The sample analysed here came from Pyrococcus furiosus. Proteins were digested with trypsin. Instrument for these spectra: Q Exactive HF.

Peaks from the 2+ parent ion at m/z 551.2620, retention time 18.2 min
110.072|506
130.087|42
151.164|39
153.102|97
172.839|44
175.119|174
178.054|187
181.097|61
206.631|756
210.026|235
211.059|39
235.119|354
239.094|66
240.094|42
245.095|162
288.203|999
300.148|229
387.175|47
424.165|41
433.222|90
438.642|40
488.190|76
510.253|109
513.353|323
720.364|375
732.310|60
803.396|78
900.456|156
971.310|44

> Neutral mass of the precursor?
Result 1100.509 Da; calc: (m/z − 1.00728) × 2.

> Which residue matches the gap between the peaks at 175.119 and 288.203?
For a gap of 113.084, the match is leucine or isoleucine (L/I), with residue mass 113.084.

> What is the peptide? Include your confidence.
HPM(ox)PYGDLR [0.99]

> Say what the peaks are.
imm. H 110.072, y1 175.119, b2 235.119, internal-PM(ox) 245.095, y2 288.203, y6 720.364, y8-64 900.456

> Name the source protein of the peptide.
CobW/HypB/UreG nucleotide-binding domain-containing protein (PF0547, Q8U3C3), residues 160 to 168.

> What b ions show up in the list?
b2.

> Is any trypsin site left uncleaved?
Missed sites: 0.